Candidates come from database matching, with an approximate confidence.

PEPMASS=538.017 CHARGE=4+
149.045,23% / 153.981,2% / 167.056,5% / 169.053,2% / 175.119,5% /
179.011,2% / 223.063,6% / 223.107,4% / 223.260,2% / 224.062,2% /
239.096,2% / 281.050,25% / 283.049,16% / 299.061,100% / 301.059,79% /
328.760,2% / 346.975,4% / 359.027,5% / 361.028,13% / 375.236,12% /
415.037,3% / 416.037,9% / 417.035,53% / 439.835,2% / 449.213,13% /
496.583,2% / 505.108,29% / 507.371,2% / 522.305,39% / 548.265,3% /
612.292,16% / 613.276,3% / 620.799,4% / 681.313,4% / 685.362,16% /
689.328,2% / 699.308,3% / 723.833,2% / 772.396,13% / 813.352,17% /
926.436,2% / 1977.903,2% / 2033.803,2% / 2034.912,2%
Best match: REYYSNIKGEHSYFTVR, probability 0.99
Theoretical neutral mass: 2148.0389 Da | Backbone bonds with an ion: 11 of 16 | Source protein: 2-oxoacid oxidoreductase (ferredoxin) (NVIE_029480, A0A060HUY1) | Position in protein: 40-56 | Protein's organism: Nitrososphaera viennensis | Residues the ladder does not order: R1-Y3, Y4-S5, G9-E10, T15-V16
Peaks accounted for:
149.045,23% <?> / 153.981,2% <?> / 167.056,5% <?> / 169.053,2% <?> / 175.119,5% <y1> /
179.011,2% <?> / 223.063,6% <?> / 223.107,4% <?> / 223.260,2% <?> / 224.062,2% <?> /
239.096,2% <?> / 281.050,25% <?> / 283.049,16% <?> / 299.061,100% <?> / 301.059,79% <?> /
328.760,2% <?> / 346.975,4% <?> / 359.027,5% <?> / 361.028,13% <?> / 375.236,12% <y3> /
415.037,3% <?> / 416.037,9% <?> / 417.035,53% <?> / 439.835,2% <?> / 449.213,13% <b3> /
496.583,2% <?> / 505.108,29% <?> / 507.371,2% <?> / 522.305,39% <y4> / 548.265,3% <y9^2+> /
612.292,16% <b10-NH3^2+> / 613.276,3% <?> / 620.799,4% <b10^2+> / 681.313,4% <?> / 685.362,16% <y5> /
689.328,2% <b11^2+> / 699.308,3% <b5> / 723.833,2% <b12-H2O^2+> / 772.396,13% <y6> / 813.352,17% <b6> /
926.436,2% <b7> / 1977.903,2% <?> / 2033.803,2% <?> / 2034.912,2% <?>

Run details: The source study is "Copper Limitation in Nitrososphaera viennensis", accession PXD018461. This sample is of Nitrososphaera viennensis EN76 origin. Sample conditions: strain: EN76; material: cells; treatment: copper limitation (TETA chelator); time: 13 days; extract: TRIzol protein extract. Peptides were generated by digestion with trypsin. Which instrument? Q Exactive Plus. Charge deconvolution was applied to those fragments whose charge was readable.